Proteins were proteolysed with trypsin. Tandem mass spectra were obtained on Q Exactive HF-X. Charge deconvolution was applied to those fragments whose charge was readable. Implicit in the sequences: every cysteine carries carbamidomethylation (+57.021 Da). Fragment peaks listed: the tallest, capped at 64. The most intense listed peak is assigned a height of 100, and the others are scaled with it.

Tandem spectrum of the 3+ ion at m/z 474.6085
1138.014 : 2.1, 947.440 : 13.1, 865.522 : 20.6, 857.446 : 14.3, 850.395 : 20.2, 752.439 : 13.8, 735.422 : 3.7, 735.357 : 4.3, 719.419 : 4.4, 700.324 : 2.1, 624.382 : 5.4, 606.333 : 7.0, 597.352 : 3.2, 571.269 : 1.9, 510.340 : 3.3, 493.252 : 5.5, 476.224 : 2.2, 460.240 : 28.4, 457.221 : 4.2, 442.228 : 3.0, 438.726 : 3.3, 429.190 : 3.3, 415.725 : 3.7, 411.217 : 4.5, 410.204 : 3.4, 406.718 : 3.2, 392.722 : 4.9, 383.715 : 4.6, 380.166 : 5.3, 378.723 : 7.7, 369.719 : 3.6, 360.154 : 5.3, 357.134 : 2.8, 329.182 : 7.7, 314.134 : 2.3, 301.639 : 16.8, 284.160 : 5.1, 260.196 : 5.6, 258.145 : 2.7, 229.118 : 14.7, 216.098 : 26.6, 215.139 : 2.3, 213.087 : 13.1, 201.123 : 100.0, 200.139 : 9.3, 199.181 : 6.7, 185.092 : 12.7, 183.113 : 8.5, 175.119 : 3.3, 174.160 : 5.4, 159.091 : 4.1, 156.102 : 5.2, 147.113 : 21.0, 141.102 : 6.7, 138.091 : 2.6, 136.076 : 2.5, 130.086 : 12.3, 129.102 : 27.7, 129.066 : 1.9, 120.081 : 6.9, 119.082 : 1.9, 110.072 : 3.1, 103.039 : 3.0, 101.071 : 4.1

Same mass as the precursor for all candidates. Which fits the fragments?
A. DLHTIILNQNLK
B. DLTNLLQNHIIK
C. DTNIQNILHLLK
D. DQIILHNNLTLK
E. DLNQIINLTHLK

B
Count the b and y ions that match: 4 for A, 8 for B, 3 for C, 2 for D and 4 for E.

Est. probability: 99%
Interpreted peaks: a2 201.12, y1-H2O 129.10, y1 147.11, y7 865.52, b2 229.12, y6 752.44, y1-NH3 130.09, int LTN 329.18, y2 260.20, int LQNH 493.25, y5 624.38, int QNH 380.17, Q immonium 101.07, y4 510.34, y10²⁺ 597.35, H immonium 110.07